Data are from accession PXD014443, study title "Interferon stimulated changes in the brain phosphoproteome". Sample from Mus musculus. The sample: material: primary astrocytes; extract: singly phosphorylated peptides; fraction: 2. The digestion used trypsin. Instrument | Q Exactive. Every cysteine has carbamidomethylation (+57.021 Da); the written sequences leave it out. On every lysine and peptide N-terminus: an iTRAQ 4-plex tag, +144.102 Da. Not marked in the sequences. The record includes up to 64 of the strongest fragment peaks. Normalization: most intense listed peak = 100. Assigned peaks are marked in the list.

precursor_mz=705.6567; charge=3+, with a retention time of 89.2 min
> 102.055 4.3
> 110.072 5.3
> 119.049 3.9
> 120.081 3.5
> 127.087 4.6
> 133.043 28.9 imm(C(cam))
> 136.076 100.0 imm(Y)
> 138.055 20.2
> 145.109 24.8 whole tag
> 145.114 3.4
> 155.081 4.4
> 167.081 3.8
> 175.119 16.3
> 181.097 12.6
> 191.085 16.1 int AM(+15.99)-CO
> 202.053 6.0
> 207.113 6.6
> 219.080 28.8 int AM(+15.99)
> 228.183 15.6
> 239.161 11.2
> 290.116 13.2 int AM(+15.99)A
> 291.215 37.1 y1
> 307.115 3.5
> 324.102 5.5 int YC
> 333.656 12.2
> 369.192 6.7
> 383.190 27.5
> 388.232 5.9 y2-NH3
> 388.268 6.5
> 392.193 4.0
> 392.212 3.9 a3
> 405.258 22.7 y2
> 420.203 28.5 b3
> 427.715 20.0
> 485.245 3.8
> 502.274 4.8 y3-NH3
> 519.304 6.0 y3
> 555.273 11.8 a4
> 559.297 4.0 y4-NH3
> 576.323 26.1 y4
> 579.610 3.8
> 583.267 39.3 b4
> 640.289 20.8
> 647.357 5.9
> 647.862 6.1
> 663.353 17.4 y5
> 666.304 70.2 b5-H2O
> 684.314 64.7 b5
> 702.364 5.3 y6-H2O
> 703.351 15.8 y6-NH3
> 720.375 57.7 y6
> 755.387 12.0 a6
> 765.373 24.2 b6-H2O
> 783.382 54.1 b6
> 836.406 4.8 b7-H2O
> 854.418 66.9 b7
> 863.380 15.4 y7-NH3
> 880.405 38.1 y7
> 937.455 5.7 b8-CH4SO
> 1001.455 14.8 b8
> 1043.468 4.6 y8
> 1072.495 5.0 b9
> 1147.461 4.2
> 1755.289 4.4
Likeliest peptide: SGMYTVAM(+15.99)AYCGSGNNK - confident
PTMs: oxidation on M8
Mass error: +0.4 ppm
Organism: Mus musculus
Residues the ladder does not order: S1-M3